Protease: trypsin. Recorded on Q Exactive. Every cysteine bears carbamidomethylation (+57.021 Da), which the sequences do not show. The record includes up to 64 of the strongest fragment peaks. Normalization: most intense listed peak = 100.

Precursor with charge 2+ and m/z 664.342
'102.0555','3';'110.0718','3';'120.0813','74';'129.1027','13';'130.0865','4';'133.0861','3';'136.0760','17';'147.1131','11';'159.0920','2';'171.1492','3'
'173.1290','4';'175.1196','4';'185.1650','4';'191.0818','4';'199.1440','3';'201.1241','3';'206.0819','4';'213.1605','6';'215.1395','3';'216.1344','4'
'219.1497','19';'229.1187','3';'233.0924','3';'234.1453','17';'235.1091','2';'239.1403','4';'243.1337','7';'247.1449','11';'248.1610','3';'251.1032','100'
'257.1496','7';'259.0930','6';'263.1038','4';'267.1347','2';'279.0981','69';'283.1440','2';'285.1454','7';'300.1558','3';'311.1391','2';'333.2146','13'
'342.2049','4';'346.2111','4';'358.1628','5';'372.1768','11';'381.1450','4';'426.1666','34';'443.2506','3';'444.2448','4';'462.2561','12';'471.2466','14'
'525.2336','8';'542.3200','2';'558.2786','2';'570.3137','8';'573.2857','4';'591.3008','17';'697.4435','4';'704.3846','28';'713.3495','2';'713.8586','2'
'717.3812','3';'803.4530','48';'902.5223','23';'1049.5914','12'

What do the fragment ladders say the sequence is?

The precursor ion at m/z 664.342 carries charge 2+, so its neutral mass is 1326.669 Da.

Beginning at water plus a proton (19.018), read the y ions from the C-terminus:
y1 147.1131: +128.0953 = K
y2 234.1453: +87.0322 = S
y3 333.2146: +99.0693 = V
y4 462.2561: +129.0415 = E
y5 591.3008: +129.0447 = E
y6 704.3846: +113.0838 = L/I
y7 803.4530: +99.0684 = V
y8 902.5223: +99.0693 = V
y9 1049.5914: +147.0691 = F
How far from the last y ion to MH+? 278.09 = a gap, perhaps D + Y, or M + M(+15.99)

b-ion series, N-terminus onward, starting at 1.007 (a proton):
b2 279.0981: +278.0908 = a gap, perhaps D + Y, or F + M, or M + M(+15.99)
b3 426.1666: +147.0685 = F
b4 525.2336: +99.0670 = V

Combined: <278.0908>FVVLEEVSK. These steps give only the mass of each gap. L stands for leucine or isoleucine, which have the same mass.

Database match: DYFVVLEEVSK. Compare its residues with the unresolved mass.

278.0908 Da is DY, whose residues add up to 278.090.
Peptide mass: 1326.671 Da (calculated).

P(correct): 0.99
Identified fragments:
147.1131 y1 +K
234.1453 y2 +S
333.2146 y3 +V
462.2561 y4 +E
591.3008 y5 +E
704.3846 y6 +L
803.4530 y7 +V
902.5223 y8 +V
1049.5914 y9 +F
279.0981 b2 +DY
426.1666 b3 +F
525.2336 b4 +V
129.1027 y1-H2O
130.0865 y1-NH3
216.1344 y2-H2O
444.2448 y4-H2O
573.2857 y5-H2O
443.2506 y8-NH3++
251.1032 a2
171.1492 VV-CO internal
185.1650 VL-CO internal
199.1440 VV internal
201.1241 EV-CO internal
213.1605 VL internal
215.1395 LE-CO internal
219.1497 FV-CO internal
229.1187 EV internal
243.1337 LE internal
247.1449 FV internal
259.0930 EE internal
283.1440 YF-CO internal
311.1391 YF internal
342.2049 VLE internal
346.2111 FVV internal
358.1628 EEV internal
372.1768 LEE internal
471.2466 VLEE internal
102.0555 imm(E)
120.0813 imm(F)
136.0760 imm(Y)